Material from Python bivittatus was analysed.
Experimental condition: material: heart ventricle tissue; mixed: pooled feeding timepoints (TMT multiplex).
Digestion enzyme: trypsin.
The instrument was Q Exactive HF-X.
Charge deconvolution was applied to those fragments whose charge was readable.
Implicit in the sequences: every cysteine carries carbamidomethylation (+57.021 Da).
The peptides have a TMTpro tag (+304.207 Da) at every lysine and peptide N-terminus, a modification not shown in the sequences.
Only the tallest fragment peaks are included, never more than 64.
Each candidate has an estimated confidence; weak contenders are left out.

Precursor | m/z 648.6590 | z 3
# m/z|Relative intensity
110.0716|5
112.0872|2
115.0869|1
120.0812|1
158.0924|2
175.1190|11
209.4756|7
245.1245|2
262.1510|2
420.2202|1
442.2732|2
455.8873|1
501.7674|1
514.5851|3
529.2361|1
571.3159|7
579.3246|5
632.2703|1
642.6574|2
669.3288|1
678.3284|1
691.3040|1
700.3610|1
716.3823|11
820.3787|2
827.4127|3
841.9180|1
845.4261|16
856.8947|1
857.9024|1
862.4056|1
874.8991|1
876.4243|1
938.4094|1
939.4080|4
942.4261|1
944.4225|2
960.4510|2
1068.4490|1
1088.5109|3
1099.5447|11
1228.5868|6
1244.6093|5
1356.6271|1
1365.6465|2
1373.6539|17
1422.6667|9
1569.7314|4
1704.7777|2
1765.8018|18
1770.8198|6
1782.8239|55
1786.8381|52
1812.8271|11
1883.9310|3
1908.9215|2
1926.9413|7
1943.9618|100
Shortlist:
1. HEERQDEHGFISR, probability 99%
Calculated mass: 1942.9570 Da
Explained intensity: 56%
Cleavages seen: 12 of 12
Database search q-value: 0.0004
Protein's organism: Python bivittatus
Neutral mass: 1942.955 Da
Stretches of unproven order: none
Assignments:
immonium H 110.07
immonium R-NH3 112.09
immonium F 120.08
y1-NH3 158.09
y1 175.12
y2-NH3 245.12
y2 262.15
b4-NH3^2 420.22
b1 442.27
int(ERQD) 529.24
b2 571.32
y5 579.32
prec-H2O^3 642.66
y11-H2O^2 678.33
b3 700.36
y6 716.38
y7-H2O 827.41
b11^2 841.92
y7 845.43
b12-H2O^2 876.42
y8 960.45
y9 1088.51
b6 1099.54
b7 1228.59
y10 1244.61
y11-NH3 1356.63
b8 1365.65
y11 1373.65
b9 1422.67
b10 1569.73
prec 1943.96